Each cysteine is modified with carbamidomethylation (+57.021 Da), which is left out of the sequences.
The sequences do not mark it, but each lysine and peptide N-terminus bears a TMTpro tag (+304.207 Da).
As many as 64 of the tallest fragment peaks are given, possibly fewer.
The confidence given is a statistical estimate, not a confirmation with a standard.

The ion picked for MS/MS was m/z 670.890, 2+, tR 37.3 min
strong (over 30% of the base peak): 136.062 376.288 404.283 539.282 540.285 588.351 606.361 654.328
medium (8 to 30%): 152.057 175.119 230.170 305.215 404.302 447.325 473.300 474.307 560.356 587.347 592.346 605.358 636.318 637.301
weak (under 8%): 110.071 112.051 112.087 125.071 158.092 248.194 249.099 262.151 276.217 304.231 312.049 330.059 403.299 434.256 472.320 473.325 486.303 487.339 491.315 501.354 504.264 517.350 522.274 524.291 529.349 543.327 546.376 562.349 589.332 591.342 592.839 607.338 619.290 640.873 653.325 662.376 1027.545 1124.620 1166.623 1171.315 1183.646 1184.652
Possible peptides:
1) EHQRPTLR (0.90)
Molecular formula: C51[13C]7H98N18[15N]2O16
Monoisotopic mass: 1339.7645 Da
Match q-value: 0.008
Source protein: Calsequestrin-2 (CASQ2, O14958)
Residues: 243-250
Species: Homo sapiens
Fragment annotation: imm(H) (110.071) | imm(R-NH3) (112.087) | y1-NH3 (158.092) | y1 (175.119) | cleaved tag (305.215) | b1 (434.256) | y4 (486.303) | a2 (543.327) | prec-NH3(2+) (662.376)

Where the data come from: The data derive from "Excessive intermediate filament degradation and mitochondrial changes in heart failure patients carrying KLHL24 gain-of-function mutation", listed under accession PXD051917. Taxon: Homo sapiens. The sample was digested using trypsin. Acquisition details: instrument Orbitrap Exploris 480, fragmentation HCD.